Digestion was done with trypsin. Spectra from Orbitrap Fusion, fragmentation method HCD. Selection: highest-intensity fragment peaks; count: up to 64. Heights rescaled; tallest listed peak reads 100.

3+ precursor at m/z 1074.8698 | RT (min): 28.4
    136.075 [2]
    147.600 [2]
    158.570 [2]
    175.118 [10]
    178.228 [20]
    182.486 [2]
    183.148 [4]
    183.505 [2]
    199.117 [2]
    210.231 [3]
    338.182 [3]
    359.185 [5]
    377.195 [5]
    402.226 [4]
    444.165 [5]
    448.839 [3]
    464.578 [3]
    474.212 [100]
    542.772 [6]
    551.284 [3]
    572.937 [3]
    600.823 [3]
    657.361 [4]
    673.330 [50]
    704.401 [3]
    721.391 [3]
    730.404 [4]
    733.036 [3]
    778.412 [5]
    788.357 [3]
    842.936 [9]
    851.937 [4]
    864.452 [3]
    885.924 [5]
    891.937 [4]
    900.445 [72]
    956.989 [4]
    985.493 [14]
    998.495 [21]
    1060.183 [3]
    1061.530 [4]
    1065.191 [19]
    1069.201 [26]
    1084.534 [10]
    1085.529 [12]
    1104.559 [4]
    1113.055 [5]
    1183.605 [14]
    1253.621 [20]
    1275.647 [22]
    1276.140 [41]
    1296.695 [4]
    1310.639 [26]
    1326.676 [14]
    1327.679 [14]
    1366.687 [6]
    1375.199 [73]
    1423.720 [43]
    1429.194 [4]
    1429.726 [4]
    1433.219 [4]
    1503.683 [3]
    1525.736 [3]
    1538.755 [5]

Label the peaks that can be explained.
y1 = 175.118, y2 = 338.182, y5 = 673.330, y6 = 788.357, y8 = 998.495, y9 = 1085.529, y11 = 1253.621, y12 = 1310.639, y13 = 1423.720, y14 = 1538.755, y19++ = 1061.530, y23++ = 1326.676, y24++ = 1375.199, b3 = 359.185, b4 = 474.212, b9++ = 551.284, b10++ = 600.823, b11++ = 657.361, b12++ = 721.391, b13++ = 778.412, b14++ = 842.936, b15++ = 900.445, b16++ = 956.989, b17++ = 985.493, b20++ = 1113.055, b23++ = 1275.647, y24-NH3++ = 1366.687, b9-NH3 = 1084.534, b9-NH3++ = 542.772, b10-NH3 = 1183.605, b11-NH3 = 1296.695, b15-NH3++ = 891.937, precursor-NH3+++ = 1069.201, imm Y = 136.075, b23++ M+1 = 1276.140

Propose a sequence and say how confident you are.
MARDPQRFVVIQNEDLGPASPLDSTFYR
Estimated probability: 99%

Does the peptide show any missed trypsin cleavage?
After R3 and R7; 2 in total.

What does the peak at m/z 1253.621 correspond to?
The ion observed at m/z 1253.621 is y11. It represents the last 11 residues (PASPLDSTFYR), charge 1+.